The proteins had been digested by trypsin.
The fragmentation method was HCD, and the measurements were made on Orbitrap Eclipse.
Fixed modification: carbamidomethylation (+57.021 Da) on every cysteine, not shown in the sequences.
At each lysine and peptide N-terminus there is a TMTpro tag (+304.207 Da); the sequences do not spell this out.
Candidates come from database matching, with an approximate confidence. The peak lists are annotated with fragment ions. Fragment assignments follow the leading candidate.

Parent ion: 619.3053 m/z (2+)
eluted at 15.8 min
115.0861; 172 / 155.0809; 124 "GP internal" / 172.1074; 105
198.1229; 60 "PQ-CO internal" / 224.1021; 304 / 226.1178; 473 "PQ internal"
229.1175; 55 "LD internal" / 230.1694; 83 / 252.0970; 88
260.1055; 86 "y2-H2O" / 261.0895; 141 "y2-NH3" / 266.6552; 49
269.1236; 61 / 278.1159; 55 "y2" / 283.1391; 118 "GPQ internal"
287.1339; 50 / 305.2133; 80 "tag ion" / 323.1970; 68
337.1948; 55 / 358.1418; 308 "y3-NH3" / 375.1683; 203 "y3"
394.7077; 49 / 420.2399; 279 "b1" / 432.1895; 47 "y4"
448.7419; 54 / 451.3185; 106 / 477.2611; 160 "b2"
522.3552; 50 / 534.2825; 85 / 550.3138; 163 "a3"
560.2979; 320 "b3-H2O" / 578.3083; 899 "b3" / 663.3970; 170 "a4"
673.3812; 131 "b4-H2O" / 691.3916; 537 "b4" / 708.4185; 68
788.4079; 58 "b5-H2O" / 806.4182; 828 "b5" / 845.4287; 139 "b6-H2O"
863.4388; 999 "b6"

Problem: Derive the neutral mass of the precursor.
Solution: First m/z − 1.00728, then × 2: 1236.596 Da.

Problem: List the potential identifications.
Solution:
1. DGTLDGPQM (0.99)

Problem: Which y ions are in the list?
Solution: y2, y3 and y4.

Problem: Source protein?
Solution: Methylthioribose-1-phosphate isomerase (MRI1, Q9BV20), residues 361 to 369.

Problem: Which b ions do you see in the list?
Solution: b1, b2, b3, b4, b5 and b6.